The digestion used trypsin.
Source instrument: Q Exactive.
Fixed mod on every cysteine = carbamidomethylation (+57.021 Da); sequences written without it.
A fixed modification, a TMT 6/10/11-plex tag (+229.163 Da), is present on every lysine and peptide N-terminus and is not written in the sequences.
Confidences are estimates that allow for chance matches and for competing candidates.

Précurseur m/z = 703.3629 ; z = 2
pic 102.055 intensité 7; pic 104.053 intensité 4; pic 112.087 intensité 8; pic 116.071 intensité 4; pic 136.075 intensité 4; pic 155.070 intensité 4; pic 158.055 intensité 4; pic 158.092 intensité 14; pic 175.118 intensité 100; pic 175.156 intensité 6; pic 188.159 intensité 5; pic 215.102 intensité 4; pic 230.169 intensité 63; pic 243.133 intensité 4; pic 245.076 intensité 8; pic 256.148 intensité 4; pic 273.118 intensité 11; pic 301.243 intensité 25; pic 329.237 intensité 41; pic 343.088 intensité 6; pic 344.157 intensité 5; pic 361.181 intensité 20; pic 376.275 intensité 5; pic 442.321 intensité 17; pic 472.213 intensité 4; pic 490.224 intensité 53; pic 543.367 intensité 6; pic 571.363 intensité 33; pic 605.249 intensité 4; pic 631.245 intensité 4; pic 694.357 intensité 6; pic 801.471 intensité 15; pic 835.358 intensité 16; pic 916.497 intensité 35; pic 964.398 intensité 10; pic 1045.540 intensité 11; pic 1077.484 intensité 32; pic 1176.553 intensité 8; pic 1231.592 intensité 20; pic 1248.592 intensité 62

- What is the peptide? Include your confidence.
  VLEMVDEADR
Conf.: very strong, 99%

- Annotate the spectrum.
  102.055 E immonium, 104.053 M immonium, 112.087 R-NH3 immonium, 158.092 y1-NH3, 175.118 y1, 215.102 int(VD), 230.169 cleaved tag, 243.133 int(LE), 245.076 int(DE), 273.118 y2-NH3, 301.243 a1, 329.237 b1, 344.157 y3-NH3, 361.181 y3, 442.321 b2, 472.213 y4-H2O, 490.224 y4, 543.367 a3, 571.363 b3, 605.249 y5, 694.357 precursor-H2O^2, 801.471 b5, 835.358 y7, 916.497 b6, 964.398 y8, 1045.540 b7, 1077.484 y9, 1231.592 b9

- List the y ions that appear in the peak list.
  y1, y3, y4, y5, y7, y8 and y9.

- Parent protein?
  Uncharacterized protein (NEMVEDRAFT_v1g239814, A7RPN4), residues 155 to 164.

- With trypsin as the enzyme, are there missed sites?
  The peptide contains none.

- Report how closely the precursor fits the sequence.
  Calculated m/z 703.3634 implies an error of -0.7 ppm.